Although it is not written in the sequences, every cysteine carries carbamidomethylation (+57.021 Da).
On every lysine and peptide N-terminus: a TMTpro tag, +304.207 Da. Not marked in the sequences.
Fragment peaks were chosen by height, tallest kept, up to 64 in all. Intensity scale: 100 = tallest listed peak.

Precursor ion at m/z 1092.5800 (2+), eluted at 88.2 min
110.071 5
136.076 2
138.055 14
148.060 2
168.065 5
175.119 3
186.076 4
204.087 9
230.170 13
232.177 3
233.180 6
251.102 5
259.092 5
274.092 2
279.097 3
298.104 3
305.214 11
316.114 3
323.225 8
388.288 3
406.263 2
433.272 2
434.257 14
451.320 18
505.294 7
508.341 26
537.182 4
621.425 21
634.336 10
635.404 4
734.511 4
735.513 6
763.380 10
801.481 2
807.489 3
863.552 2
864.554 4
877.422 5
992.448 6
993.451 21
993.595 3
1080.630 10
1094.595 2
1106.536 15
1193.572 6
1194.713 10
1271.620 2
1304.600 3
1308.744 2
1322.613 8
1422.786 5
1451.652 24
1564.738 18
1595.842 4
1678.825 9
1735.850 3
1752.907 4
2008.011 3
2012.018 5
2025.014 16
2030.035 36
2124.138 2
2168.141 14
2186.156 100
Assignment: EAEENDLSEEILGK [99%]
Modifications: only the fixed ones | Chemical formula: C81[13C]14H156N18[15N]4O35 | Calculated monoisotopic mass: 2183.1455 Da | Precursor mass error: -0.0 ppm | Share of listed intensity explained: 23% | Cleavages seen: 11 of 13 | From protein: Disks large-associated protein 2 (Dlgap2, P97837) | Protein positions: 896-909 | Residues whose order the peaks leave open: L7-E9
Fragment matches:
y2: 508.341
y3: 621.425
y1: 451.320
b1: 434.257
tag ion: 305.214
b3: 634.336
b4: 763.380
b2: 505.294
b6: 992.448
b5: 877.422
y4: 734.511
y5: 863.552
a1: 406.263

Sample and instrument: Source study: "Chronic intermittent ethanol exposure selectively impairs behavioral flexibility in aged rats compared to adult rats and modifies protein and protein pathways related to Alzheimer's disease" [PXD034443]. Species of origin: Rattus norvegicus. Recorded for this sample: material: hippocampus; time: young adult (8 weeks old at start); tmt mix: ethanol gavage and water gavage rats; fraction: 8. Digest: trypsin. Mass spectrometer used: Q Exactive HF.